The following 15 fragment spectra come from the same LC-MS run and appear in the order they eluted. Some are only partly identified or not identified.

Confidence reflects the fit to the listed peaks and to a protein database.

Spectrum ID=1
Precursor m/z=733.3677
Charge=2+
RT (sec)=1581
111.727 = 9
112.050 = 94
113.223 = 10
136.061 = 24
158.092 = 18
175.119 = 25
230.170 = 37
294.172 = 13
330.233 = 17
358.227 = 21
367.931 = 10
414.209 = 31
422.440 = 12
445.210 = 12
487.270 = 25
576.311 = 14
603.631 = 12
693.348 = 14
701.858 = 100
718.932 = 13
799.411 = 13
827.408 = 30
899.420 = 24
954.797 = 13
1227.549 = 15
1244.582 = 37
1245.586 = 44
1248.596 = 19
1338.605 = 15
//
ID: not identified
Measured neutral mass: 1464.721 Da

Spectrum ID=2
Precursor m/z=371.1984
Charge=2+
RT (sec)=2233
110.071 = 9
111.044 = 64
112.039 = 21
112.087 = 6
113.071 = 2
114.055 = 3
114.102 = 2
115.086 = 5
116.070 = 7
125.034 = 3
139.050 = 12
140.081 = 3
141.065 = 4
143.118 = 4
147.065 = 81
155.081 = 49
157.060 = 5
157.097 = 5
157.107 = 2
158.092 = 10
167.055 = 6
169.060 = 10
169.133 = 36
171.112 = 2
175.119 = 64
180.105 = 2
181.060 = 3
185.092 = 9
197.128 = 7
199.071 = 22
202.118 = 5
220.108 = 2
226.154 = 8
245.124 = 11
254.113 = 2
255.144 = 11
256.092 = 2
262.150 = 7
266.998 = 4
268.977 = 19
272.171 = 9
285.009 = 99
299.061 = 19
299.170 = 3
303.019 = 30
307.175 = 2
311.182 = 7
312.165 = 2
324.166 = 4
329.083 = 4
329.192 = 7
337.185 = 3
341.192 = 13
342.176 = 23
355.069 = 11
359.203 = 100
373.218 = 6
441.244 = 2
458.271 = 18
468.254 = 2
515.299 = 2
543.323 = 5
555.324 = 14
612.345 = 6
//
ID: [+42.0106]-SGPVPSR, probability 98%
Elemental formula: C31H52N10O11
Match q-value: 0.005
Measured neutral mass: 740.382 Da
Fragment ions:
immonium R-17 112.09
y1-18 157.11
y1-17 158.09
b2-18 169.06
y1 175.12
y2-17 245.12
y2 262.15
y3-18 341.19
y3-17 342.18
y3 359.20
y4-17 441.24
y4 458.27
y5 555.32
y6 612.35

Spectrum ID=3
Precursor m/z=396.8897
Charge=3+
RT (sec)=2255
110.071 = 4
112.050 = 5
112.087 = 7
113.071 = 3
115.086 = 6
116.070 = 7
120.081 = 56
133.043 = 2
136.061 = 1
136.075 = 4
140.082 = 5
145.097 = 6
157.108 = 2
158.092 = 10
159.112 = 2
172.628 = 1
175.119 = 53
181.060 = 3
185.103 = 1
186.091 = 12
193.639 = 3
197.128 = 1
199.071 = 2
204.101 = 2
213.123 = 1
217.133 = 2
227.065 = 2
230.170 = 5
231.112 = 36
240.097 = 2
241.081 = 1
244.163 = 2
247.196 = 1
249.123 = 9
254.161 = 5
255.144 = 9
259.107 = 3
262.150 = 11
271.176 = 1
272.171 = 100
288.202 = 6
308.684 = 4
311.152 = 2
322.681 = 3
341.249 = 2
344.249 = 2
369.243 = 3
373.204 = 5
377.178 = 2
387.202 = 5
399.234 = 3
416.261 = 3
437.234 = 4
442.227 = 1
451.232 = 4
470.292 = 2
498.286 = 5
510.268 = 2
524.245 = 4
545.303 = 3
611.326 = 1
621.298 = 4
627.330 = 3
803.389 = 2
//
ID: [+229.1629]-REEEQLR, probability 85%
Elemental formula: C46[13C]4H86N15[15N]O17
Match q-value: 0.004
Measured neutral mass: 1187.647 Da
Fragment ions:
immonium R-17 112.09
y1-18 157.11
y1-17 158.09
y1 175.12
b1(2+) 193.64
tag ion 230.17
y2-17 271.18
y2 288.20
b3(2+) 322.68
b4(2+) 387.20
y3-17 399.23
y3 416.26
b5-18(2+) 442.23
b5(2+) 451.23
b2-17 498.29
y4 545.30
b3-17 627.33
y6 803.39

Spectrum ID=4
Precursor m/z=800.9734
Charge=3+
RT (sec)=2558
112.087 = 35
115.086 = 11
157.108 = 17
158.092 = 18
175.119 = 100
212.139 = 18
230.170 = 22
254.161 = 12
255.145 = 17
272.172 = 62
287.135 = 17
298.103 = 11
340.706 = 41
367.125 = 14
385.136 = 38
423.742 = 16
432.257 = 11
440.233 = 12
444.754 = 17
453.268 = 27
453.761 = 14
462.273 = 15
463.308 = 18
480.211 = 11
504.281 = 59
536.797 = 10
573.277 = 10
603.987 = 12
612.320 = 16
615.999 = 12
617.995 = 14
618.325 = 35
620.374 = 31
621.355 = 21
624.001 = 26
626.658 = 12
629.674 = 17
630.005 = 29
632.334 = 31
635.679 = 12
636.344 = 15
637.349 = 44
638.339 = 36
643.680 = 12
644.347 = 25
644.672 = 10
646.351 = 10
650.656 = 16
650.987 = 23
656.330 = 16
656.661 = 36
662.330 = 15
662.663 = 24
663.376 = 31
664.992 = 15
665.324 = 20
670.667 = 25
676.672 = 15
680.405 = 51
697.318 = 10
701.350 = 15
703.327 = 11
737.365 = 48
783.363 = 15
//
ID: not identified
Measured neutral mass: 2399.898 Da

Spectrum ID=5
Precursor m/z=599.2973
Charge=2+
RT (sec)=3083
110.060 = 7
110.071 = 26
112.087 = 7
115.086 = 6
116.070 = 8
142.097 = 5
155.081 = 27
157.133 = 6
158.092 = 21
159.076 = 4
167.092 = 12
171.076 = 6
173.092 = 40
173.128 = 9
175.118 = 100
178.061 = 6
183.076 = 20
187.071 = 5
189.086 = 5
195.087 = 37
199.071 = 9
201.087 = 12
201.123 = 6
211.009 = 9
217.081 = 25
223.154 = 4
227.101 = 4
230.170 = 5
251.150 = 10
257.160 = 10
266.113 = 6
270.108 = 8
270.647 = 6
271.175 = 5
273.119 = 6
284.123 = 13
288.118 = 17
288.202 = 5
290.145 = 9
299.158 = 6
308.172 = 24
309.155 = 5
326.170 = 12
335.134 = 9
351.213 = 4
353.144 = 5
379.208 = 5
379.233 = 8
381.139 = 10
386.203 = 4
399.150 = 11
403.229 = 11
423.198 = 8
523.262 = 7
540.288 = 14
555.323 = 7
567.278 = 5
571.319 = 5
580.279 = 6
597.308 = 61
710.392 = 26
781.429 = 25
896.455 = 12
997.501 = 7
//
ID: not identified
Measured neutral mass: 1196.580 Da

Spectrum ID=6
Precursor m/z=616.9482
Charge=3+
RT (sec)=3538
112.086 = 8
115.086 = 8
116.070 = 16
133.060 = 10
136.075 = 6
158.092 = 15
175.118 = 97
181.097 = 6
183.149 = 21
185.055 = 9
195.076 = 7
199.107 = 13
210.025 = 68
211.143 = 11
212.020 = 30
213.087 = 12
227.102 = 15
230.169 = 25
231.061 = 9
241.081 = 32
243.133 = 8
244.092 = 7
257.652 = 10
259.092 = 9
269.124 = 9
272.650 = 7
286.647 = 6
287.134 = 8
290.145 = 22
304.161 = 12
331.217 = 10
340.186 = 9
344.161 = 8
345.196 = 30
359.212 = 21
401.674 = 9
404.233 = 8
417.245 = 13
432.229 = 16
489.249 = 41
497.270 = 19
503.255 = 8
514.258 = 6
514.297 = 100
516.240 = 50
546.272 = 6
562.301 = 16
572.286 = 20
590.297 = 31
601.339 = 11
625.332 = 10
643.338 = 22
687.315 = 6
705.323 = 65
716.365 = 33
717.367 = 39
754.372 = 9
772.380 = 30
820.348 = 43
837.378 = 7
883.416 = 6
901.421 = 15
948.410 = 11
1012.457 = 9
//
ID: [+229.1629]-DSGTDDQEEEPLER, probability 99%
Elemental formula: C71[13C]4H118N19[15N]O34
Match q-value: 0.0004
Protein match: Ribonuclease H2 subunit C (RNASEH2C, Q8TDP1)
Measured neutral mass: 1847.823 Da
Fragment ions:
immonium R-17 112.09
y1-17 158.09
y1 175.12
internal-PL-28 183.15
internal-EP-28 199.11
internal-PL 211.14
internal-EP 227.10
tag ion 230.17
internal-DD 231.06
internal-EE-18 241.08
internal-LE 243.13
internal-DQ 244.09
y4(2+) 257.65
internal-EE 259.09
y2-17 287.13
y2 304.16
internal-EPL 340.19
b1 345.20
a2 404.23
y3 417.25
b2 432.23
b3 489.25
y4-17 497.27
y4 514.30
a4 562.30
b4-18 572.29
b4 590.30
y5-18 625.33
y5 643.34
b5-18 687.32
b5 705.32
y6-18 754.37
y6 772.38
b6 820.35
y7-18 883.42
y7 901.42
b7 948.41
y8-17 1012.46

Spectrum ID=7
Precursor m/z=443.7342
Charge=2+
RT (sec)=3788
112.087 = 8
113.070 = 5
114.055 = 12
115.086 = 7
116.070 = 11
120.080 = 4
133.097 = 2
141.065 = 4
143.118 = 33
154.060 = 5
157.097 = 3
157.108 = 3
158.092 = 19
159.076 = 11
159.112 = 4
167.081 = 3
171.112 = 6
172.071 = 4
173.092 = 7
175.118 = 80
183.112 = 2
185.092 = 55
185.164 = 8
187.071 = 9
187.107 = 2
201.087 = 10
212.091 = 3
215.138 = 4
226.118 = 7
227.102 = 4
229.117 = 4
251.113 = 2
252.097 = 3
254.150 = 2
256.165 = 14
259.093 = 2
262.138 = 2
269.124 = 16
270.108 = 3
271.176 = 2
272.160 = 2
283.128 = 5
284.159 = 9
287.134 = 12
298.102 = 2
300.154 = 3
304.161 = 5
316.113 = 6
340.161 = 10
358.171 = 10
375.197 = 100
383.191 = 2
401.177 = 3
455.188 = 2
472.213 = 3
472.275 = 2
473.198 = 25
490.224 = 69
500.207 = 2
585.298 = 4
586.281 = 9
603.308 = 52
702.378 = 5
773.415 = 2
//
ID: no reliable match
Measured neutral mass: 885.454 Da

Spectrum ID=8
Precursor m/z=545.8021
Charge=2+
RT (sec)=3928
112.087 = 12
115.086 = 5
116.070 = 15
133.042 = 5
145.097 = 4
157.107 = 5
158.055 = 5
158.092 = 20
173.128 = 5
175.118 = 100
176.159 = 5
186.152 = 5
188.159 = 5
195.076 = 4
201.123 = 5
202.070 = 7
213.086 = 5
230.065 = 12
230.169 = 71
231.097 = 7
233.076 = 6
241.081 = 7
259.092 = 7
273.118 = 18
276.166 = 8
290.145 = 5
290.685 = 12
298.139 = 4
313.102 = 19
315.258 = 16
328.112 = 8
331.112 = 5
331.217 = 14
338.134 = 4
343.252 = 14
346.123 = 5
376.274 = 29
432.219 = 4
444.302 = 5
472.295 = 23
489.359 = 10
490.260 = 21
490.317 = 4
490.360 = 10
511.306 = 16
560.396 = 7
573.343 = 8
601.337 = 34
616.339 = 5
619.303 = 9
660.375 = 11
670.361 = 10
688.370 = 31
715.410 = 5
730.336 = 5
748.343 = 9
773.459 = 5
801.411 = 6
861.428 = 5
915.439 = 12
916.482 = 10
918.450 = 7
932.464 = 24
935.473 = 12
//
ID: [+229.1629]-IEESIDR, probability 90%
Elemental formula: C43[13C]4H80N11[15N]O17
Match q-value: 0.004
Protein match: DNA replication licensing factor MCM6 (MCM6, Q14566)
Measured neutral mass: 1089.590 Da
Fragment ions:
immonium R-17 112.09
y1-18 157.11
y1-17 158.09
internal-SI-28 173.13
y1 175.12
internal-SI 201.12
tag ion 230.17
internal-EE-28 231.10
internal-EE-18 241.08
internal-EE 259.09
y2-17 273.12
y2 290.15
a1 315.26
internal-EES-18 328.11
b1 343.25
internal-EES 346.12
a2 444.30
b2 472.30
y4 490.26
a3 573.34
b3 601.34
y5 619.30
a4 660.38
b4-18 670.36
b4 688.37
y6-18 730.34
y6 748.34
b6 916.48

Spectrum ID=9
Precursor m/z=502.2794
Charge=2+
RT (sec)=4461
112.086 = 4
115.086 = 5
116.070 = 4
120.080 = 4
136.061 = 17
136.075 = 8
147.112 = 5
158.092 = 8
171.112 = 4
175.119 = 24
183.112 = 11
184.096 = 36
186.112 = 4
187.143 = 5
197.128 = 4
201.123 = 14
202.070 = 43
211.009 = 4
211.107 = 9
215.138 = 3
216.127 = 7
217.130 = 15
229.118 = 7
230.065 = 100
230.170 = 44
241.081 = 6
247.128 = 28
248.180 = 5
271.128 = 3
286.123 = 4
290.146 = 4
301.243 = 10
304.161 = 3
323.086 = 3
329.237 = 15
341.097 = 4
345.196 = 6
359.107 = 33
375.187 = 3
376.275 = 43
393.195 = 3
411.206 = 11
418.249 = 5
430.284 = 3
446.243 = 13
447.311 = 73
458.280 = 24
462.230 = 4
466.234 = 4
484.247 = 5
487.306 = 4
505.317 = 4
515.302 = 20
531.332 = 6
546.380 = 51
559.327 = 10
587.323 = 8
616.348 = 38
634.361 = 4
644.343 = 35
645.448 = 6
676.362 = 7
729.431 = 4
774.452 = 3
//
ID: not identified
Measured neutral mass: 1002.544 Da

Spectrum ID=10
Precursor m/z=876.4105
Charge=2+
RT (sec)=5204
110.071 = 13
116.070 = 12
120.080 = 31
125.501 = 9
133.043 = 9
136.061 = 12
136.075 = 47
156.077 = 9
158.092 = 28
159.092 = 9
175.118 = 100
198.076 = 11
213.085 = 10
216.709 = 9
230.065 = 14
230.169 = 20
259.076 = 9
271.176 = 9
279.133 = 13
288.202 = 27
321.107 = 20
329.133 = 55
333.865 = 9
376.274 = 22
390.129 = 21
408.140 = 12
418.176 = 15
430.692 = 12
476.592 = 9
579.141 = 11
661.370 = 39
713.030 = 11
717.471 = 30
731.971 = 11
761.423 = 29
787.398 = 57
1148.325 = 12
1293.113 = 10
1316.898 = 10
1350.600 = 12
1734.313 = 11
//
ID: none found
Measured neutral mass: 1750.806 Da

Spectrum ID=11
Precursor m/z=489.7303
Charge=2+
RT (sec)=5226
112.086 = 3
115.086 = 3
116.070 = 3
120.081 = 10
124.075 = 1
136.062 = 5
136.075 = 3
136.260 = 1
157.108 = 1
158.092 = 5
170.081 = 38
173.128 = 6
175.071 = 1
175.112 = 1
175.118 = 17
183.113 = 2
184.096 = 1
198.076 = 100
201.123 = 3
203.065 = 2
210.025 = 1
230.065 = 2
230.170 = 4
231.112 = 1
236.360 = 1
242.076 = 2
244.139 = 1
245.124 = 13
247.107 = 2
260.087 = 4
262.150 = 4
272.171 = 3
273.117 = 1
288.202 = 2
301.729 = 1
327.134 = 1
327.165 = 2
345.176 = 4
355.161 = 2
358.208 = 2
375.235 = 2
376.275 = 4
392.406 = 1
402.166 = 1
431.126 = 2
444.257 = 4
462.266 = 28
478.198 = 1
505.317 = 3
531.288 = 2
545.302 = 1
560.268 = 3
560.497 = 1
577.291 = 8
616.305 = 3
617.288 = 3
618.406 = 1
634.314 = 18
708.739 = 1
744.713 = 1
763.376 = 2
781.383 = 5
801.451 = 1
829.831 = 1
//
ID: [+42.0106]-ASGSGDSVTR, probability 70%
Measured neutral mass: 977.446 Da
Fragment ions:
immonium R-17 112.09
y1-18 157.11
y1-17 158.09
y1 175.12
internal-SGD-18 242.08
internal-SGD 260.09
y3-17 358.21
y3 375.24
y4-18 444.26
y4 462.27
y5-17 560.27
y5 577.29
y6-18 616.31
y6-17 617.29
y6 634.31

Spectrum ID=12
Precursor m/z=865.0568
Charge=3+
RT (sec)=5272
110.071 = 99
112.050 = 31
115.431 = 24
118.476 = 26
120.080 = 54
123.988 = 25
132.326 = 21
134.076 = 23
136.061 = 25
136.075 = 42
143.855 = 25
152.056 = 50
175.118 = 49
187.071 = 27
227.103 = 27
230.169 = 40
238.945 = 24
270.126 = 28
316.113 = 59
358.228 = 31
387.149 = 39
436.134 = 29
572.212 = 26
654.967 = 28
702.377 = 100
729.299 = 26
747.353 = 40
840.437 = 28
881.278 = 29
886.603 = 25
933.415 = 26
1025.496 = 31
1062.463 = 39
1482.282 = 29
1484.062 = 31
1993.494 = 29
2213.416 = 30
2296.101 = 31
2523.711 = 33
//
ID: [+229.1629]-QMEEEGEEFTEGEHPETLSR, probability 90%
Elemental formula: C105[13C]4H166N27[15N]O43S
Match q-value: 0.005
Protein match: Microtubule cross-linking factor 1 (MTCL1, Q9Y4B5)
Measured neutral mass: 2592.149 Da
Fragment ions:
immonium H 110.07
immonium F 120.08
y1 175.12
tag ion 230.17
internal-EEG 316.11
b1 358.23
y6 702.38
b4 747.35
b6 933.42
y9 1025.50
b7 1062.46

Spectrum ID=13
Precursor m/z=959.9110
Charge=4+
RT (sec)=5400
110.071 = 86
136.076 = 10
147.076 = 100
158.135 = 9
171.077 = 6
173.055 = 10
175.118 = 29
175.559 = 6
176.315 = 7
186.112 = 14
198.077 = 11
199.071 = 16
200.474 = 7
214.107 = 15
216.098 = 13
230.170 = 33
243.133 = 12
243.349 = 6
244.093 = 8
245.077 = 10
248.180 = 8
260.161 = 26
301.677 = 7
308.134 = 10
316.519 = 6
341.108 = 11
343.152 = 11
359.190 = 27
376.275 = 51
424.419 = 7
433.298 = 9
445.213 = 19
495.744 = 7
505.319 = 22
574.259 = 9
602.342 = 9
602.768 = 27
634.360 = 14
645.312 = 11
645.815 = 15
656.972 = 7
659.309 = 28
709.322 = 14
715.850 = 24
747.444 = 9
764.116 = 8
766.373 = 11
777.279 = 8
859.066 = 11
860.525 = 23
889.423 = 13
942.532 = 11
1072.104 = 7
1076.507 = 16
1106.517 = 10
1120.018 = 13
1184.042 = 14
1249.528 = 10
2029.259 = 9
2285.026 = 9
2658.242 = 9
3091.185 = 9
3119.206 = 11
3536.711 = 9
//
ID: [+229.1629]-TRDDGDEEGLLTHS[+79.9663]EEELEHSQDTDADDGALQ, probability 75%; else [+229.1629]-TRDDGDEEGLLTHSEEELEHS[+79.9663]QDTDADDGALQ, probability 5%
Measured neutral mass: 3835.615 Da
Fragment ions (first sequence):
immonium H 110.07
y1 147.08
internal-DG 173.06
internal-SQ 216.10
tag ion 230.17
y2-17 243.13
internal-QD 244.09
internal-DE 245.08
y2 260.16
b3(2+) 301.68
b4(2+) 359.19
b6(2+) 445.21
b8(2+) 574.26
b3 602.34
b9(2+) 602.77
b10(2+) 659.31
b11(2+) 715.85
b12(2+) 766.37
b6 889.42
b19-98(2+) 1184.04

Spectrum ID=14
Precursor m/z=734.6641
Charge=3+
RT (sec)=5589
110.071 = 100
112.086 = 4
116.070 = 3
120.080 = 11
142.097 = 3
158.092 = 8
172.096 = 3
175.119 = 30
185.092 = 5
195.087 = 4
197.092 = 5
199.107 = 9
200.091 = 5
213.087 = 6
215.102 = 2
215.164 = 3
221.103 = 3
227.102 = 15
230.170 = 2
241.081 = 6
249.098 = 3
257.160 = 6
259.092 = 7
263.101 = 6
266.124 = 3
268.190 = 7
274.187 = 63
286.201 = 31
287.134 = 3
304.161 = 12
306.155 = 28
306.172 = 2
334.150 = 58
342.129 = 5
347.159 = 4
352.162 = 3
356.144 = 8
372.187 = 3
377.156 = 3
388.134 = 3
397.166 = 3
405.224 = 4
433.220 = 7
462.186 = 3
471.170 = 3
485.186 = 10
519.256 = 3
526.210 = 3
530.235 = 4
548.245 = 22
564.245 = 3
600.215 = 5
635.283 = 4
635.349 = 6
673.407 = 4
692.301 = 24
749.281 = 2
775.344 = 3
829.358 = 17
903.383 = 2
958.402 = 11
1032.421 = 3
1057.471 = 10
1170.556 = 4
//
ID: unknown
Measured neutral mass: 2200.970 Da

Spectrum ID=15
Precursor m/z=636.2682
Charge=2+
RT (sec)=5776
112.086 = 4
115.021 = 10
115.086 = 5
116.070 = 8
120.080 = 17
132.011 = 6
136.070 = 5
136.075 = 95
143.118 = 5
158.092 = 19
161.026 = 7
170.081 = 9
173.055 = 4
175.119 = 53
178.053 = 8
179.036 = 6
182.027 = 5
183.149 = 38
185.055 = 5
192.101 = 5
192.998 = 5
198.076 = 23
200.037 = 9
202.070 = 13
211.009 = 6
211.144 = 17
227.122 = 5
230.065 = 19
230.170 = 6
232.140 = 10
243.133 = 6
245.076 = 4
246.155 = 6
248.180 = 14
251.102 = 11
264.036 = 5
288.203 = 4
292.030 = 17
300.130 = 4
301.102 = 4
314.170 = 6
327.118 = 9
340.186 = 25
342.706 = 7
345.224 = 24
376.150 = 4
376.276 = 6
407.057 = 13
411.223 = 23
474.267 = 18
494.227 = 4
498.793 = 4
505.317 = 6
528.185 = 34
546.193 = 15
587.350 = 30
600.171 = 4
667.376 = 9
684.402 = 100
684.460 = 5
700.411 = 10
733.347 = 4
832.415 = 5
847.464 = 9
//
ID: no reliable match
Measured neutral mass: 1270.522 Da

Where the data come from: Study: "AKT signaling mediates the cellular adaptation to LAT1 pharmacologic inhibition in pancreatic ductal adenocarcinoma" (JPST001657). Species of origin: Homo sapiens. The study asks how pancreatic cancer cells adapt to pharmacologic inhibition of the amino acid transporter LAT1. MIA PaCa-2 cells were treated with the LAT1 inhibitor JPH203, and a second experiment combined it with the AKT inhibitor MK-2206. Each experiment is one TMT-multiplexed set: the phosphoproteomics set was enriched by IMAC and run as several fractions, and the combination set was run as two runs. Digestion protease: trypsin. The data come from Q Exactive.